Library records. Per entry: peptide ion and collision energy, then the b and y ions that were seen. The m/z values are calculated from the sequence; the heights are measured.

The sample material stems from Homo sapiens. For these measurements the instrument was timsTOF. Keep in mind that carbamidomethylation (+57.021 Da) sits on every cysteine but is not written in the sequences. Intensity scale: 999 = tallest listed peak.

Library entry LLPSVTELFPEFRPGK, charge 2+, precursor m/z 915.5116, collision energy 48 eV
227.18; 814 b2
301.19; 453 y3
324.23; 611 b3
510.33; 999 b5
604.36; 481 y5
611.38; 102 b6
733.40; 213 y6
740.42; 351 b7
830.45; 860 y7
853.50; 213 b8
977.52; 546 y8
1090.60; 703 y9
1219.65; 490 y10
1320.69; 361 y11
1419.76; 102 y12

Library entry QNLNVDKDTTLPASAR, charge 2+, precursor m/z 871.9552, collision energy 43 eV
243.11; 948 b2
501.28; 449 y5
569.30; 999 b5
816.46; 420 y8
931.48; 282 y9
1028.50; 65 b9
1059.58; 594 y10
1174.61; 239 y11
1242.63; 695 b11
1273.67; 348 y12

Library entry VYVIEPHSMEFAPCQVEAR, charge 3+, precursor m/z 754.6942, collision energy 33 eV
246.16; 173 y2
263.14; 999 b2
362.21; 334 b3
430.21; 525 y7++
465.73; 383 y8++
475.29; 361 b4
539.26; 289 y9++
593.28; 106 b10++
602.33; 176 y5
603.78; 197 y10++
604.33; 125 b5
666.82; 200 b11++
702.34; 282 b12++
762.36; 200 y6
781.35; 246 y13++
829.87; 322 y14++
830.88; 267 b14++
838.45; 128 b7
859.41; 771 y7
894.40; 152 y15++
894.91; 173 b15++
925.48; 131 b8
930.45; 267 y8
950.94; 197 y16++
1000.47; 298 y17++
1077.51; 128 y9
1082.00; 349 y18++
1185.56; 158 b10
1332.63; 155 b11
1403.67; 121 b12
1424.63; 149 y12